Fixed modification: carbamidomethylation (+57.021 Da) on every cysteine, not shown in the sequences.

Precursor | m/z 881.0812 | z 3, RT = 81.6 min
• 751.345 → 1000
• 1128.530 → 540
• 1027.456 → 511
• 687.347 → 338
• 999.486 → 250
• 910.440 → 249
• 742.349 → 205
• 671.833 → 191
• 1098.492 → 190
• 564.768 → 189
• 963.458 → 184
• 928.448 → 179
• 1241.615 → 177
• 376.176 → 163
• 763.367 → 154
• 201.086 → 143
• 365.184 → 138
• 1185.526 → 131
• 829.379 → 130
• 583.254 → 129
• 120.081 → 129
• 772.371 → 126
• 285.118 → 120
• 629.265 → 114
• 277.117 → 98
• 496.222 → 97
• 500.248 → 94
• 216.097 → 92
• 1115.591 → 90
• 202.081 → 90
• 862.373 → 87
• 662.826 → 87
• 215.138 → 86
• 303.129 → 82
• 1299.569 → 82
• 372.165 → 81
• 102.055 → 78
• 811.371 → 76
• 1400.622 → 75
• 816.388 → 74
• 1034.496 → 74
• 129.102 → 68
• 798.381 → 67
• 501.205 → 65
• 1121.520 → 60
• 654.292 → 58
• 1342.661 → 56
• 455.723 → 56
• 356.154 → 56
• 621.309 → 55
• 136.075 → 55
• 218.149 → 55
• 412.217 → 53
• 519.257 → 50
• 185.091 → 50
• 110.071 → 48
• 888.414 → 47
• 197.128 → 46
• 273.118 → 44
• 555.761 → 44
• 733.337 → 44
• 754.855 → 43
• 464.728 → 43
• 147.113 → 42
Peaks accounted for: y1 +K (147.11); y2 +A (218.15); y3 +M(+15.99) (365.18); y4 +M (496.22); y5 +S (583.25); y6 +A (654.29); y7 +P (751.35); y7^2 (376.18); y9 +FE (1027.46); y10 +A (1098.49); y11 +S (1185.53); y12 +N (1299.57); y13 +T (1400.62); b3 +AYH (372.17); b4 +E (501.21); b5 +Q (629.27); b6 +L (742.35); b7 +S (829.38); b8 +V (928.45); b8^2 (464.73); b9 +A (999.49); b9^2 (500.25); b10 +E (1128.53); b10^2 (564.77); b11 +I (1241.62); b11^2 (621.31); b12 +T (1342.66); b12^2 (671.83); b14^2 +NS (772.37); y1-18 (129.10); y5-64 (519.26); y7-64 (687.35); y7-18 (733.34); y8-64 (816.39); y8-18 (862.37); y9-64 (963.46); y10-64 (1034.50); y11-64 (1121.52); b7-18 (811.37); b8-18 (910.44); b8-18^2 (455.72); b10-18^2 (555.76); b12-18^2 (662.83); b14-18^2 (763.37); int. IT-18 (197.13); int. AE (201.09); int. NS (202.08); int. IT (215.14); int. TN (216.10); int. NSA (273.12); int. FE (277.12); int. TNS-18 (285.12); int. TNS (303.13); Imm-E (102.06); Imm-H (110.07); Imm-F (120.08); Imm-Y (136.08)
Best candidate: AYHEQLSVAEITNSAFEPASMM(+15.99)AK
Match confidence: fairly confident
Competing matches: none close
Formula: C114H177N29O39S2; Calculated mass: 2640.2200 Da; Bond coverage: 20 of 23; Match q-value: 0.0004; Protein: Tubulin alpha chain (AXG93_2507s1070, A0A176W7C9); Species: Marchantia polymorpha

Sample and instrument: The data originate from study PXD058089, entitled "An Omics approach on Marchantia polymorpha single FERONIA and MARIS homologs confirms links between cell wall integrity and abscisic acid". Biological source: Marchantia polymorpha. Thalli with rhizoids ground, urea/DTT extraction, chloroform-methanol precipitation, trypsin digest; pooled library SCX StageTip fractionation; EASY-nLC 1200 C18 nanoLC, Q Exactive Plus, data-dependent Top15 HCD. Sample details: run type: fraction series; material: thallus with rhizoids; pooled conditions: Tak-1, Tak-2, Mpfer-1, Mpmri-1; extract: strong cation exchange fractionation; fraction: SCX fraction 8. The protease used was trypsin. The spectra come from Q Exactive Plus, and fragmentation was by HCD.